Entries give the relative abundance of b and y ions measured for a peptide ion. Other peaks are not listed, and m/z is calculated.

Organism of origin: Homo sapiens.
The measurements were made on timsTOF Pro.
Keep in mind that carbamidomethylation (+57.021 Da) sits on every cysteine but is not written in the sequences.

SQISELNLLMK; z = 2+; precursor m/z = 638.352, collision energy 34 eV
m/z: 216.098; y: 999; annotation: b2
m/z: 504.321; y: 684; annotation: y4
m/z: 618.364; y: 696; annotation: y5
m/z: 731.448; y: 381; annotation: y6
m/z: 772.384; y: 733; annotation: b7
m/z: 860.491; y: 472; annotation: y7
m/z: 947.523; y: 660; annotation: y8
m/z: 1060.607; y: 563; annotation: y9

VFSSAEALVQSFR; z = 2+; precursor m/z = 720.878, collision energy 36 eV
m/z: 247.144; y: 433; annotation: b2
m/z: 334.176; y: 691; annotation: b3
m/z: 409.219; y: 691; annotation: y3
m/z: 492.245; y: 949; annotation: b5
m/z: 537.278; y: 383; annotation: y4
m/z: 621.288; y: 575; annotation: b6
m/z: 636.346; y: 999; annotation: y5
m/z: 692.325; y: 674; annotation: b7
m/z: 749.430; y: 558; annotation: y6
m/z: 805.409; y: 508; annotation: b8
m/z: 820.468; y: 383; annotation: y7
m/z: 949.510; y: 75; annotation: y8
m/z: 1020.547; y: 341; annotation: y9
m/z: 1032.536; y: 450; annotation: b10
m/z: 1107.579; y: 858; annotation: y10
m/z: 1194.611; y: 408; annotation: y11

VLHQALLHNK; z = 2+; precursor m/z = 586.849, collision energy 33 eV
m/z: 350.219; y: 73; annotation: b3
m/z: 398.215; y: 593; annotation: y3
m/z: 478.277; y: 763; annotation: b4
m/z: 511.299; y: 577; annotation: y4
m/z: 549.314; y: 536; annotation: b5
m/z: 624.383; y: 999; annotation: y5
m/z: 662.398; y: 528; annotation: b6
m/z: 695.420; y: 747; annotation: y6
m/z: 775.482; y: 536; annotation: b7
m/z: 823.478; y: 828; annotation: y7
m/z: 960.537; y: 536; annotation: y8

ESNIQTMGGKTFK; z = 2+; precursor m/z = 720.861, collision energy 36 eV
m/z: 395.229; y: 719; annotation: y3
m/z: 444.209; y: 841; annotation: b4
m/z: 523.324; y: 534; annotation: y4
m/z: 572.267; y: 287; annotation: b5
m/z: 637.367; y: 753; annotation: y6
m/z: 768.407; y: 999; annotation: y7
m/z: 869.455; y: 500; annotation: y8
m/z: 997.514; y: 376; annotation: y9
m/z: 1147.541; y: 219; annotation: b11

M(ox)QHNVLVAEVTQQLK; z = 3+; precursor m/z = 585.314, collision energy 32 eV
m/z: 388.255; y: 828; annotation: y3
m/z: 455.234; y: 920; annotation: b8 2+
m/z: 516.314; y: 264; annotation: y4
m/z: 519.755; y: 521; annotation: b9 2+
m/z: 527.203; y: 564; annotation: b4
m/z: 614.369; y: 221; annotation: y11 2+
m/z: 617.362; y: 999; annotation: y5
m/z: 626.271; y: 785; annotation: b5
m/z: 716.430; y: 535; annotation: y6
m/z: 739.356; y: 728; annotation: b6
m/z: 838.424; y: 457; annotation: b7
m/z: 845.473; y: 392; annotation: y7
m/z: 916.510; y: 507; annotation: y8
m/z: 1015.578; y: 528; annotation: y9
m/z: 1038.504; y: 392; annotation: b9

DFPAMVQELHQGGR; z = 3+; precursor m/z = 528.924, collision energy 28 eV
m/z: 277.643; y: 999; annotation: y5 2+
m/z: 289.162; y: 476; annotation: y3
m/z: 417.220; y: 721; annotation: y4
m/z: 512.270; y: 926; annotation: y9 2+
m/z: 554.279; y: 192; annotation: y5
m/z: 577.790; y: 780; annotation: y10 2+
m/z: 613.309; y: 522; annotation: y11 2+
m/z: 661.835; y: 628; annotation: y12 2+
m/z: 667.363; y: 66; annotation: y6
m/z: 789.360; y: 589; annotation: b7
m/z: 796.406; y: 503; annotation: y7
m/z: 924.465; y: 483; annotation: y8
m/z: 1023.533; y: 364; annotation: y9

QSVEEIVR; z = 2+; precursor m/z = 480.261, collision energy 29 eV
m/z: 387.271; y: 856; annotation: y3
m/z: 516.314; y: 999; annotation: y4
m/z: 645.357; y: 705; annotation: y5
m/z: 744.425; y: 928; annotation: y6
m/z: 785.404; y: 464; annotation: b7
m/z: 831.457; y: 687; annotation: y7

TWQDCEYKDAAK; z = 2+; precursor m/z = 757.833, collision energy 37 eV
m/z: 288.134; y: 605; annotation: b2
m/z: 404.214; y: 999; annotation: y4
m/z: 984.445; y: 643; annotation: y8
m/z: 1099.472; y: 577; annotation: y9
m/z: 1226.478; y: 461; annotation: b9
m/z: 1227.531; y: 739; annotation: y10

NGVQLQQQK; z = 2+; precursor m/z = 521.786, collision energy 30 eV
m/z: 275.171; y: 579; annotation: y2
m/z: 403.230; y: 539; annotation: y3
m/z: 512.283; y: 425; annotation: b5
m/z: 531.289; y: 999; annotation: y4
m/z: 644.373; y: 579; annotation: y5
m/z: 772.431; y: 440; annotation: y6

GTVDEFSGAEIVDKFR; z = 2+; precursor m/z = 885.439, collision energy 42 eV
m/z: 373.172; y: 711; annotation: b4
m/z: 502.214; y: 821; annotation: b5
m/z: 664.378; y: 643; annotation: y5
m/z: 736.315; y: 381; annotation: b7
m/z: 777.462; y: 567; annotation: y6
m/z: 793.336; y: 686; annotation: b8
m/z: 906.504; y: 279; annotation: y7
m/z: 1034.563; y: 517; annotation: y9
m/z: 1106.500; y: 999; annotation: b11
m/z: 1121.595; y: 737; annotation: y10
m/z: 1268.663; y: 356; annotation: y11
m/z: 1397.706; y: 847; annotation: y12
m/z: 1595.759; y: 356; annotation: b15